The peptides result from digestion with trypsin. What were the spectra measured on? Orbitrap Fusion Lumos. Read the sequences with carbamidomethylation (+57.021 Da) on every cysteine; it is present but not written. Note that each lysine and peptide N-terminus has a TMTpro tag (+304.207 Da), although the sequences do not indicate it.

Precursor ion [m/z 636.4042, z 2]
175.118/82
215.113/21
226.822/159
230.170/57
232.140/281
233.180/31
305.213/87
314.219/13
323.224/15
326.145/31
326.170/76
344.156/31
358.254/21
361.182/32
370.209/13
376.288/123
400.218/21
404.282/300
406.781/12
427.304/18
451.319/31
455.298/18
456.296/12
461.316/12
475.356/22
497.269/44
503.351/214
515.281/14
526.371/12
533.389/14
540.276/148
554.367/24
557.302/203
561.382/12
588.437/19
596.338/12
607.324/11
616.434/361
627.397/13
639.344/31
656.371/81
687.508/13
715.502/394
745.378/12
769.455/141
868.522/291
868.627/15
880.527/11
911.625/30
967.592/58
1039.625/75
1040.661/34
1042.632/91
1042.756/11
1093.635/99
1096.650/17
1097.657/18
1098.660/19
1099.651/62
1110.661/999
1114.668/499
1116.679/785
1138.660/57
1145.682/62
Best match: VVIVPVEGR
Est. probability: 99%
Formula: C52[13C]7H103N13[15N]2O15 | Calculated mass: 1270.7934 Da | Precursor mass error: +0.4 ppm | Bonds covered: 7 of 8 | Stretches of unproven order: P5-V6
Assignments: y1 175.118, y2-NH3 215.113, y2 232.140, cleaved tag 305.213, int(PVE) 326.170, y3-NH3 344.156, y3 361.182, a1 376.288, b1 404.282, a2 475.356, b2 503.351, y5-NH3 540.276, y5 557.302, a3 588.437, b3 616.434, precursor-H2O++ 627.397, y6-NH3 639.344, y6 656.371, a4 687.508, b4 715.502, y7 769.455, y8 868.522, b6 911.625, b7 1040.661